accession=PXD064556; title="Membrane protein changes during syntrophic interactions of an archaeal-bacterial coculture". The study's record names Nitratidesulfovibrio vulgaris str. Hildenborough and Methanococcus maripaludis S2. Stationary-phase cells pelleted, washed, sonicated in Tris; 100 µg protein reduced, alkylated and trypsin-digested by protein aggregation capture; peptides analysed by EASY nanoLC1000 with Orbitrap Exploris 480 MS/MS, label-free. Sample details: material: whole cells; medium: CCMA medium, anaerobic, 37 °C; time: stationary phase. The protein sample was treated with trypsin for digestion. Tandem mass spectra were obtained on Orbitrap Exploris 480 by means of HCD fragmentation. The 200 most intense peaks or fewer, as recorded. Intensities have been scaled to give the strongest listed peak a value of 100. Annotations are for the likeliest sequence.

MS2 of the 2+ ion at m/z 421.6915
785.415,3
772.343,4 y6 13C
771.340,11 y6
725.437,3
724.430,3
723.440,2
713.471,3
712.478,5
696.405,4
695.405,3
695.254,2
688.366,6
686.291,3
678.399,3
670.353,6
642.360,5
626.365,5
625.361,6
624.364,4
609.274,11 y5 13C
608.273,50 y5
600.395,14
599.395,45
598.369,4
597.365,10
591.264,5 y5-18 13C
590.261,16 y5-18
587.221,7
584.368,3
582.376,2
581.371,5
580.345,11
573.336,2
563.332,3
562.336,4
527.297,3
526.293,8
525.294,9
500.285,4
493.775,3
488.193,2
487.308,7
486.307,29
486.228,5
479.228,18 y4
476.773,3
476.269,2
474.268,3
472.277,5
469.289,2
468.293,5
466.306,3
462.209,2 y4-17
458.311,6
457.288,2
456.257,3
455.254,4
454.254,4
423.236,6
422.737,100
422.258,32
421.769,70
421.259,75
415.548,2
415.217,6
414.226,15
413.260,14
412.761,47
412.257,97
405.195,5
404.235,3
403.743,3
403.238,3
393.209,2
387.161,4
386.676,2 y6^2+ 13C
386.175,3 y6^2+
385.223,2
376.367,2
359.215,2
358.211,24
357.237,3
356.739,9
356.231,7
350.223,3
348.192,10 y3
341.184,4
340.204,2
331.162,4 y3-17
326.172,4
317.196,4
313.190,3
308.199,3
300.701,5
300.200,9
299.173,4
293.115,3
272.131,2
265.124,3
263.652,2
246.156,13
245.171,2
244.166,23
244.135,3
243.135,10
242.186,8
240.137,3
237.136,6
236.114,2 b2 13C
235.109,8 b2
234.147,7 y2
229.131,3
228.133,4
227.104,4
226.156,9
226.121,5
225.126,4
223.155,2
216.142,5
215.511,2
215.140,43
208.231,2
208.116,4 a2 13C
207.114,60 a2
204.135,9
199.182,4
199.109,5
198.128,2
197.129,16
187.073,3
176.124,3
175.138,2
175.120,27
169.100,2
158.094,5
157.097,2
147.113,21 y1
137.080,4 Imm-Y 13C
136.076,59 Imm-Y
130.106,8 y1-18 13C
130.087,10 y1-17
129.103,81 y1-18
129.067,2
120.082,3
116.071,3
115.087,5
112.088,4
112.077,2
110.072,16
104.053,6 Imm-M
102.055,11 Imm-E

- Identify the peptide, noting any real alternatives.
  AYEMNSK
Reliability: 99%
Close rivals: n/a
Likely also present: IKDEKDPEVVAHAAR/4 at m/z 420.23, with y1 175.12, b2 242.19, y2 246.16, y3 317.20, y4 454.25, y5 525.29, y6 624.36